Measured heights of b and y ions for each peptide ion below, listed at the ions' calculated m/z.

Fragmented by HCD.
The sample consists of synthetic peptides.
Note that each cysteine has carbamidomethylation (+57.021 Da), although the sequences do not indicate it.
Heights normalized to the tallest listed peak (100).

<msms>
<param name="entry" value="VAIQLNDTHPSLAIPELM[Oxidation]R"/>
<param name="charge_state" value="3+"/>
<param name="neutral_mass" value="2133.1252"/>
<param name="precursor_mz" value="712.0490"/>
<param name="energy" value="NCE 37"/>
<Mz>171.113 175.119 284.197 322.154 331.171 412.255 423.231 435.238 525.340 564.281 571.816 640.345 661.334 690.869 774.418 805.404 845.455 850.454 855.457 861.946 925.975 958.539 992.516 1045.571 1142.624 1279.683 1495.757</Mz>
<i>100 23 21 4 22 13 4 15 3 10 3 9 90 5 21 10 20 4 2 15 4 8 2 13 82 4 1</i>
<annotation>"b(2)" "y(1)" "b(3)" "y(2)" "y(5)²⁺" "b(4)" "y(7)²⁺" "y(3)" "b(5)" "y(4)" "y(10)²⁺" "y(11)²⁺" "y(5)" "y(12)²⁺" "y(6)" "y(14)²⁺" "y(7)" "b(16)²⁺" "b(8)" "y(15)²⁺" "y(16)²⁺" "y(8)" "b(9)" "y(9)" "y(10)" "y(11)" "y(13)"</annotation>
</msms>

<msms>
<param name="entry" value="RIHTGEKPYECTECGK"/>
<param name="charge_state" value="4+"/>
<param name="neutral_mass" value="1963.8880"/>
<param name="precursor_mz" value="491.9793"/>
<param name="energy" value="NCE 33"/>
<Mz>147.113 204.129 204.134 254.653 270.192 364.165 377.647 404.544 407.251 457.887 491.570 493.208 594.255 686.327 694.363 729.305 754.286 883.328 1143.445</Mz>
<i>64 84 84 37 47 93 26 19 100 31 26 64 85 28 32 43 69 42 43</i>
<annotation>"y(1)" "b(3)²⁺" "y(2)" "b(4)²⁺" "b(2)" "y(3)" "y(6)²⁺" "b(10)³⁺" "b(3)" "b(11)³⁺" "b(12)³⁺" "y(4)" "y(5)" "b(11)²⁺" "b(6)" "y(12)²⁺" "y(6)" "y(7)" "y(9)"</annotation>
</msms>

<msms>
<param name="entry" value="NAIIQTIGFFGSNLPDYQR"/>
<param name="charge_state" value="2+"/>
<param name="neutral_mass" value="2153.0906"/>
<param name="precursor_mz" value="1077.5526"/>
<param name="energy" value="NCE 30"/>
<Mz>175.119 186.087 299.171 303.178 412.255 466.241 641.362 678.321 791.405 905.448 992.480 1049.501 1196.569 1343.638 1400.659 1513.743 1614.791 1742.850 1855.934</Mz>
<i>10 27 100 8 23 35 20 75 15 9 12 46 43 23 99 27 20 20 9</i>
<annotation>"y(1)" "b(2)" "b(3)" "y(2)" "b(4)" "y(3)" "b(6)" "y(5)" "y(6)" "y(7)" "y(8)" "y(9)" "y(10)" "y(11)" "y(12)" "y(13)" "y(14)" "y(15)" "y(16)"</annotation>
</msms>

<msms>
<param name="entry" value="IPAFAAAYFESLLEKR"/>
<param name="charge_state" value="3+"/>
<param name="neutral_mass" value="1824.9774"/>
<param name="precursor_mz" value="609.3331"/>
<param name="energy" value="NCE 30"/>
<Mz>175.119 211.144 282.181 303.214 373.232 432.257 437.753 511.287 545.341 592.819 628.338 642.361 658.425 663.856 699.375 745.457 772.909 805.424 808.428 856.954 874.499 1021.568 1184.631 1255.668</Mz>
<i>8 19 6 16 9 8 4 9 19 7 11 7 7 24 100 23 54 10 46 36 16 15 11 6</i>
<annotation>"y(1)" "b(2)" "b(3)" "y(2)" "y(6)²⁺" "y(3)" "y(7)²⁺" "y(8)²⁺" "y(4)" "y(9)²⁺" "y(10)²⁺" "b(7)" "y(5)" "y(11)²⁺" "y(12)²⁺" "y(6)" "y(13)²⁺" "b(8)" "y(14)²⁺" "y(15)²⁺" "y(7)" "y(8)" "y(9)" "y(10)"</annotation>
</msms>

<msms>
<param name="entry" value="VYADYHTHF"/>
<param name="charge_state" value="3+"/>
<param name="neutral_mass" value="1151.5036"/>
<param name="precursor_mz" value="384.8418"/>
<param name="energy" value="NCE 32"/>
<Mz>166.086 263.139 271.130 303.145 352.661 404.193 410.175 445.693 541.252 704.315 819.342 890.379</Mz>
<i>100 8 22 87 32 46 7 23 35 27 38 30</i>
<annotation>"y(1)" "b(2)" "y(4)²⁺" "y(2)" "y(5)²⁺" "y(3)" "y(6)²⁺" "y(7)²⁺" "y(4)" "y(5)" "y(6)" "y(7)"</annotation>
</msms>

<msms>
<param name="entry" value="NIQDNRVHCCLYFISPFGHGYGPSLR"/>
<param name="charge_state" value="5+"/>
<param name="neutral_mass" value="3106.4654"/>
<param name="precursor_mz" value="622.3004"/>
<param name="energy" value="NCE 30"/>
<Mz>175.119 228.134 375.235 396.537 425.547 443.730 471.220 472.241 529.309 545.775 569.265 594.301 637.817 649.280 694.359 705.822 749.394 767.894 787.354 849.425 860.888 886.453 943.474 977.491 1090.543 1187.596 1274.628</Mz>
<i>9 9 2 14 3 18 2 12 18 19 7 100 82 36 13 59 43 15 65 6 29 13 17 8 7 4 2</i>
<annotation>"y(1)" "b(2)" "y(3)" "y(11)³⁺" "y(12)³⁺" "y(8)²⁺" "b(4)" "y(9)²⁺" "y(5)" "y(10)²⁺" "b(9)²⁺" "y(11)²⁺" "y(12)²⁺" "b(10)²⁺" "y(13)²⁺" "b(11)²⁺" "y(7)" "y(14)²⁺" "b(12)²⁺" "y(15)²⁺" "b(13)²⁺" "y(8)" "y(9)" "b(8)" "y(10)" "y(11)" "y(12)"</annotation>
</msms>

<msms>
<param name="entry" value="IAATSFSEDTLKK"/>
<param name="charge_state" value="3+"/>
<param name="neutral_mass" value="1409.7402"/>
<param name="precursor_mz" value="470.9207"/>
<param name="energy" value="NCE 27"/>
<Mz>147.113 185.128 256.166 275.208 302.687 357.213 367.208 388.292 410.724 444.245 484.258 489.340 527.774 578.298 604.366 613.817 649.335 733.409 820.441 967.509 1054.542 1155.589</Mz>
<i>12 42 4 6 2 3 2 2 6 2 12 7 30 47 8 85 100 11 29 16 22 4</i>
<annotation>"y(1)" "b(2)" "b(3)" "y(2)" "y(5)²⁺" "b(4)" "y(6)²⁺" "y(3)" "y(7)²⁺" "b(5)" "y(8)²⁺" "y(4)" "y(9)²⁺" "y(10)²⁺" "y(5)" "y(11)²⁺" "y(12)²⁺" "y(6)" "y(7)" "y(8)" "y(9)" "y(10)"</annotation>
</msms>

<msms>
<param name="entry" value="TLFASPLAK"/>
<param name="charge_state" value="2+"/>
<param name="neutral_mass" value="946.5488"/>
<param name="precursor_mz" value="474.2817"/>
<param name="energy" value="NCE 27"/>
<Mz>147.113 214.647 215.139 218.150 258.163 331.234 362.207 367.216 423.758 428.287 433.245 515.319 520.277 586.356 733.424 801.451 846.508</Mz>
<i>1 1 54 3 1 1 4 10 2 16 1 15 1 27 100 1 1</i>
<annotation>"y(1)" "y(4)²⁺" "b(2)" "y(2)" "y(5)²⁺" "y(3)" "b(3)" "y(7)²⁺" "y(8)²⁺" "y(4)" "b(4)" "y(5)" "b(5)" "y(6)" "y(7)" "b(8)" "y(8)"</annotation>
</msms>

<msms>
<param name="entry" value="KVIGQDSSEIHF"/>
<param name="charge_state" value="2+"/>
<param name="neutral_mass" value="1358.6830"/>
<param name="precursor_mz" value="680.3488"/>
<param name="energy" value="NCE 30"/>
<Mz>166.086 228.171 303.145 341.255 398.276 416.229 481.714 526.335 545.272 566.767 597.809 632.304 641.362 719.336 728.394 815.426 834.363 944.468 962.421 1019.443 1057.552 1132.527 1231.595</Mz>
<i>4 20 100 20 3 19 1 4 4 5 35 5 8 15 3 3 14 31 5 45 53 51 12</i>
<annotation>"y(1)" "b(2)" "y(2)" "b(3)" "b(4)" "y(3)" "y(8)²⁺" "b(5)" "y(4)" "y(10)²⁺" "b(11)²⁺" "y(5)" "b(6)" "y(6)" "b(7)" "b(8)" "y(7)" "b(9)" "y(8)" "y(9)" "b(10)" "y(10)" "y(11)"</annotation>
</msms>

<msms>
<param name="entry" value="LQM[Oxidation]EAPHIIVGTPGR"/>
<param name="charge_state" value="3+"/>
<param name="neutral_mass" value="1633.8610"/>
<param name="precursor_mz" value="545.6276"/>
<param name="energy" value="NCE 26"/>
<Mz>175.119 242.150 329.193 389.185 406.753 412.192 430.241 468.734 475.283 487.262 518.228 523.809 525.276 559.327 574.810 586.331 589.265 603.321 623.849 686.318 697.366 699.415 702.371 761.396 812.499 823.377 936.461 949.558 1046.611</Mz>
<i>1 30 5 3 1 27 3 18 4 24 1 17 9 8 2 30 2 1 14 2 100 33 1 9 7 5 1 1 5</i>
<annotation>"y(1)" "b(2)" "y(3)" "b(3)" "y(8)²⁺" "b(7)²⁺" "y(4)" "b(8)²⁺" "y(9)²⁺" "y(5)" "b(4)" "y(10)²⁺" "b(9)²⁺" "y(11)²⁺" "b(10)²⁺" "y(6)" "b(5)" "b(11)²⁺" "y(12)²⁺" "b(6)" "y(13)²⁺" "y(7)" "b(13)²⁺" "y(14)²⁺" "y(8)" "b(7)" "b(8)" "y(9)" "y(10)"</annotation>
</msms>

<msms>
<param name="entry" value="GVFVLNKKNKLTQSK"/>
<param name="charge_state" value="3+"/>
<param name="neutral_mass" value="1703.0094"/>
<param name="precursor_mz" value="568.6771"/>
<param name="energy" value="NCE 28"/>
<Mz>147.113 157.097 234.145 304.166 352.719 362.203 403.234 409.740 463.251 473.788 500.801 516.318 537.835 564.848 576.335 594.857 621.390 651.399 671.914 700.933 704.430 735.943 774.467 779.459 818.473 886.551 946.568 1188.706</Mz>
<i>6 14 4 21 1 1 6 4 7 2 1 1 4 5 8 21 2 64 1 52 3 2 100 2 4 1 3 1</i>
<annotation>"y(1)" "b(2)" "y(2)" "b(3)" "y(6)²⁺" "y(3)" "b(4)" "y(7)²⁺" "y(4)" "y(8)²⁺" "b(9)²⁺" "b(5)" "y(9)²⁺" "b(10)²⁺" "y(5)" "y(10)²⁺" "b(11)²⁺" "y(11)²⁺" "b(12)²⁺" "y(12)²⁺" "y(6)" "b(13)²⁺" "y(13)²⁺" "b(14)²⁺" "y(7)" "b(8)" "y(8)" "y(10)"</annotation>
</msms>

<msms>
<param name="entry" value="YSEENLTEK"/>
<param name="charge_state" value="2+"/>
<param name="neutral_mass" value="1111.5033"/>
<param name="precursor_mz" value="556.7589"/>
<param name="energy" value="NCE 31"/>
<Mz>147.113 251.103 276.155 367.190 377.203 380.145 475.227 490.287 604.330 733.373 736.315 862.415 949.447</Mz>
<i>13 39 8 19 31 4 6 9 23 35 2 74 100</i>
<annotation>"y(1)" "b(2)" "y(2)" "y(6)²⁺" "y(3)" "b(3)" "y(8)²⁺" "y(4)" "y(5)" "y(6)" "b(6)" "y(7)" "y(8)"</annotation>
</msms>

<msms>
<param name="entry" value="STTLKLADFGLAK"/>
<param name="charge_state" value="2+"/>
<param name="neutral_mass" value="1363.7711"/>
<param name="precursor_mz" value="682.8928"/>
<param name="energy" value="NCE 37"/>
<Mz>147.113 189.087 218.150 290.135 331.234 388.255 403.219 481.787 531.314 535.324 538.329 588.853 644.398 650.351 715.435 721.388 830.462 834.472 962.567 977.530 1034.552 1075.651 1176.699</Mz>
<i>67 20 85 37 17 34 13 19 4 86 4 6 21 29 7 70 21 100 57 3 19 16 9</i>
<annotation>"y(1)" "b(2)" "y(2)" "b(3)" "y(3)" "y(4)" "b(4)" "y(9)²⁺" "b(5)" "y(5)" "y(10)²⁺" "y(11)²⁺" "b(6)" "y(6)" "b(7)" "y(7)" "b(8)" "y(8)" "y(9)" "b(9)" "b(10)" "y(10)" "y(11)"</annotation>
</msms>